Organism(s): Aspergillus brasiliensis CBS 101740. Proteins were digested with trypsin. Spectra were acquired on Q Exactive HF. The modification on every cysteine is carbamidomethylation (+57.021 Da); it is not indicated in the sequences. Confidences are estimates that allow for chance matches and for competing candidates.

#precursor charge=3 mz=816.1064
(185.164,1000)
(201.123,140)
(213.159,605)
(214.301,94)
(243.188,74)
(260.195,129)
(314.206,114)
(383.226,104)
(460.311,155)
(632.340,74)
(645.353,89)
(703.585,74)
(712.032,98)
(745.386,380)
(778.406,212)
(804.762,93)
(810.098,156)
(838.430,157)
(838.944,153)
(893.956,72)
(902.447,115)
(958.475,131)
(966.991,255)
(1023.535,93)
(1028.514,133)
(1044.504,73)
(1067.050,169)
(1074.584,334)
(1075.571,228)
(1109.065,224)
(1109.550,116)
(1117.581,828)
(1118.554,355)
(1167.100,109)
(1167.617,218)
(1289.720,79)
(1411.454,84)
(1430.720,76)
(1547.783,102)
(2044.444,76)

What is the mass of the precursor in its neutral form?
Mass (neutral) 2445.297 Da, computed as (m/z − 1.00728) × 3.

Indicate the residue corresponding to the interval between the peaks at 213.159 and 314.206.
The gap is 101.047, which matches threonine (T), residue mass 101.048.

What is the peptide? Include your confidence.
IVTSIEQKEESKGNESQVSLIK
Estimated probability: 99%
Alternatives: none

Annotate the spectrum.
185.164 = a2; 201.123 = int VT; 213.159 = b2; 260.195 = y2; 314.206 = b3; 383.226 = b4-H2O; 460.311 = y4; 645.353 = y12^2; 745.386 = y20^3; 778.406 = y21^3; 810.098 = precursor-H2O^3; 893.956 = y16-NH3^2; 958.475 = y17-NH3^2; 966.991 = y17^2; 1023.535 = y18^2; 1028.514 = b19-H2O^2; 1067.050 = y19^2; 1074.584 = y10; 1109.065 = y20-NH3^2; 1117.581 = y20^2; 1167.100 = y21^2; 1547.783 = y14